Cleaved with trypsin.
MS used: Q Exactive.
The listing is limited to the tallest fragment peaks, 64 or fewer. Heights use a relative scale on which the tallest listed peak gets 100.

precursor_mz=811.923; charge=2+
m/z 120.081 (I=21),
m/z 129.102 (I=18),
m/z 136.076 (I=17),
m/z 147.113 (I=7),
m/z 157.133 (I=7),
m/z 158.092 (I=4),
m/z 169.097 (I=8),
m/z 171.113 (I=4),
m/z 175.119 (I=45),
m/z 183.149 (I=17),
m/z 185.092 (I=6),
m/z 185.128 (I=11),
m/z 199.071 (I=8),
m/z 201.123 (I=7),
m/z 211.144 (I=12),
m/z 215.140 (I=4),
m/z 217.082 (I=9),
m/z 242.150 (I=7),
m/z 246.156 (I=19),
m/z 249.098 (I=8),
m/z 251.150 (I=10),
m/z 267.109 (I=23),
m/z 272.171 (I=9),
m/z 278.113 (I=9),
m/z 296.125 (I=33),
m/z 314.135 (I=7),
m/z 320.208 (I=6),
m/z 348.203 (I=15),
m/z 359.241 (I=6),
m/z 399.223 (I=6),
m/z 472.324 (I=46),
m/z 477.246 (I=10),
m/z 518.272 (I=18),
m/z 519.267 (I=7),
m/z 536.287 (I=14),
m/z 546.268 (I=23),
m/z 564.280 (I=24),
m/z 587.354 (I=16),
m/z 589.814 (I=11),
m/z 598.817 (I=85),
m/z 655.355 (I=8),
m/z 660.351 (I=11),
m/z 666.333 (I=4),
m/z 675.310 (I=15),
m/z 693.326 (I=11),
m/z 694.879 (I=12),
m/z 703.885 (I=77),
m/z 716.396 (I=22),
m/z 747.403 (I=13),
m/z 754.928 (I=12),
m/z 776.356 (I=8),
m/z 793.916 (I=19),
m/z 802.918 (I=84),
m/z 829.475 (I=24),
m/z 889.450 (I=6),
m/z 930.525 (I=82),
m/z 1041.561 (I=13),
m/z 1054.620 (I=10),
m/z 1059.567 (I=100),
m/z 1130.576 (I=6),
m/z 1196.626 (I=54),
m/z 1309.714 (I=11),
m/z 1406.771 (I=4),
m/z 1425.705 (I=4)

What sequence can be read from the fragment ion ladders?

Charge 2+ and m/z 811.923 put the neutral mass of the precursor at 1621.831 Da.

Series: y; read from: C-terminus; start: water plus a proton (19.018):
y1 175.119: +156.101 = R
y2 246.156: +71.037 = A
y3 359.241: +113.085 = L/I
y4 472.324: +113.083 = L/I
y5 587.354: +115.030 = D
y6 716.396: +129.042 = E
y7 829.475: +113.079 = L/I
y8 930.525: +101.050 = T
y9 1059.567: +129.042 = E
y10 1196.626: +137.059 = H
y11 1309.714: +113.088 = L/I
y12 1406.771: +97.057 = P
Going from the last y ion to the whole peptide (MH+): 216.07 = a gap that may be D + T, or E + S (this step gives no order)

b ions read from the N-terminal end; the starting point is a proton (1.007):
b2 217.082: +216.075 = a gap that may be D + T, or E + S (this step gives no order)
b3 314.135: +97.053 = P
b5 564.280: +250.145 = a gap that may be H + L/I (this step gives no order)
b6 693.326: +129.046 = E

These singly charged ions give only part of the sequence: {216.075}PLHETLEDLLAR. Each L may be isoleucine.

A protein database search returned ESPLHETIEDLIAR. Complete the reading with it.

- ES: calculated 216.075, observed 216.075
Peptide mass: 1621.831 Da (calculated).

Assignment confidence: near certain
Fragment assignments: 1059.567 -> y(9), 598.817 -> y(10)^2, 802.918 -> precursor-H2O^2, 930.525 -> y(8), 703.885 -> y(12)^2, 1196.626 -> y(10), 472.324 -> y(4), 175.119 -> y(1), 296.125 -> b(3)-H2O, 829.475 -> y(7), 564.280 -> b(5), 546.268 -> b(5)-H2O, 267.109 -> internal-HE, 716.396 -> y(6), 246.156 -> y(2), 183.149 -> internal-PL-CO, 587.354 -> y(5), 675.310 -> b(6)-H2O, 348.203 -> internal-PLH, 747.403 -> y(13)^2, 1041.561 -> y(9)-H2O, 694.879 -> y(12)-H2O^2, 211.144 -> internal-PL, 1309.714 -> y(11), 589.814 -> y(10)-H2O^2, 185.128 -> internal-IA, 693.326 -> b(6), 251.150 -> internal-LH, 477.246 -> internal-PLHE, 217.082 -> b(2), 249.098 -> internal-HE-H2O, 776.356 -> b(7)-H2O, 199.071 -> b(2)-H2O, 655.355 -> y(11)^2, 314.135 -> b(3), 157.133 -> internal-IA-CO, 185.092 -> internal-SP, 889.450 -> b(8)-H2O, 359.241 -> y(3), 215.140 -> internal-TI, 158.092 -> y(1)-NH3, 1406.771 -> y(12)